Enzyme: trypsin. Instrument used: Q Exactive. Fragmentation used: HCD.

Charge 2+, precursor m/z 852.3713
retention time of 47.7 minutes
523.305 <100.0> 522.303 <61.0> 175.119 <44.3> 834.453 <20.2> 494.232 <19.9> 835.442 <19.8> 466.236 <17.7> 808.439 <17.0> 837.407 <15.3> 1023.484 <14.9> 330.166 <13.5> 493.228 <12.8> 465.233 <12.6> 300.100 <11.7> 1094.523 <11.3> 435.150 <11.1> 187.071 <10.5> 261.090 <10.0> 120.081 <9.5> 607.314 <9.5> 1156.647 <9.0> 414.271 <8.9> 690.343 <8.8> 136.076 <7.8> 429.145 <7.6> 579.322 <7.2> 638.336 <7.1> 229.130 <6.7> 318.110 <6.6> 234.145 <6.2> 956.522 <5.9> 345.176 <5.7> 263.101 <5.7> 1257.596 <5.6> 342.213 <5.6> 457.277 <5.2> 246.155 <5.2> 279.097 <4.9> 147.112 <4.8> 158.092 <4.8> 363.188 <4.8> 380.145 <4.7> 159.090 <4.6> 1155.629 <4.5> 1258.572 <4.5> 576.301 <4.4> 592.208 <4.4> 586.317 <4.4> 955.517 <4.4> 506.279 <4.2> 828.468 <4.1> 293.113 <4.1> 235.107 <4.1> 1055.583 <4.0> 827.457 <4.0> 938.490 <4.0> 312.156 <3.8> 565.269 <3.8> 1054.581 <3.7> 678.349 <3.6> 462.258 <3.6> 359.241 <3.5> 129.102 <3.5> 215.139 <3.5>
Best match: EGMEYAWFNNVESK
Chance of being right: 0.99
Alternatives: -
PTMs: none; Molecular formula: C76H106N18O25S; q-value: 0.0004; Order taken from the database: E1-G2
Peak annotations: 837.407 (y7) | 1023.484 (y8) | 300.100 (b3-H2O) | 1094.523 (y9) | 187.071 (b2) | 120.081 (imm F) | 690.343 (y6) | 136.076 (imm Y) | 429.145 (b4-H2O) | 318.110 (b3) | 234.145 (y2) | 345.176 (y3-H2O) | 1257.596 (y10) | 147.112 (y1) | 363.188 (y3) | 159.090 (imm W) | 576.301 (y5) | 592.208 (b5-H2O) | 462.258 (y4) | 129.102 (y1-H2O)